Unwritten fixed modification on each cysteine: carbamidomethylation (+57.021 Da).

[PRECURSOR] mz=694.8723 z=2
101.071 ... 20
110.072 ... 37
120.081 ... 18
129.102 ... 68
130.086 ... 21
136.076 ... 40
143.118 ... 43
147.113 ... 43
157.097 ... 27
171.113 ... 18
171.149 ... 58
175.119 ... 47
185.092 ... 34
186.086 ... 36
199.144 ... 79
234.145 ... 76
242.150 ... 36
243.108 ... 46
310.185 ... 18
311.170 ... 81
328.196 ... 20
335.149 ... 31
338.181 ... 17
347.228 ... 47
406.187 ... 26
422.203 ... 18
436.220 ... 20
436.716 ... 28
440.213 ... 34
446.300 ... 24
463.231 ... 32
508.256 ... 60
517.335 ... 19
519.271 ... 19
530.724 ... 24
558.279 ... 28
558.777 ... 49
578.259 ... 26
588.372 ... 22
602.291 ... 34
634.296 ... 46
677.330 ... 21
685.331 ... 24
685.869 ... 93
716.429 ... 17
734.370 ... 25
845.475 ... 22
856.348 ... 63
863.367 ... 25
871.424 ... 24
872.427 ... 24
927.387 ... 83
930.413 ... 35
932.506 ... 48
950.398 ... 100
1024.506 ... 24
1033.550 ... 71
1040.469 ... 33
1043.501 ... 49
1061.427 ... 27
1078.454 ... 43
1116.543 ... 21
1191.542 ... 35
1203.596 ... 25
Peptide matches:
1. QGGITSEQAAVISK: 99%
Matched intensity: 33%
Bond coverage: 12 of 13
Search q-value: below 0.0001
Interpreted peaks: y1 147.113 | y2 234.145 | y3 347.228 | y4 446.300 | y5 517.335 | y6 588.372 | y7 716.429 | y8 845.475 | y9 932.506 | y10 1033.550 | b2 186.086 | b3 243.108 | y1-H2O 129.102 | y1-NH3 130.086 | b4-H2O 338.181 | b5-NH3 440.213 | b11-H2O 1024.506 | a1 101.071 | parent-H2O(2+) 685.869 | internal AAV 242.150
Likely also present: VVIQSNDDIACR (2+, m/z 695.34): y1 175.119 | b2 199.144 | y2 335.149 | y3 406.187 | y4 519.271 | y5 634.296 | y7 863.367 | y8 950.398 | y9 1078.454 | y10 1191.542

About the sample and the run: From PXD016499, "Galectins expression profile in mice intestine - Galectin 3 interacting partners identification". Origin (species): Mus musculus. Conditions of this sample: strain: C57BL/6; material: jejunum enterocytes. Proteins were subjected to digestion with trypsin. Fragmentation type: HCD.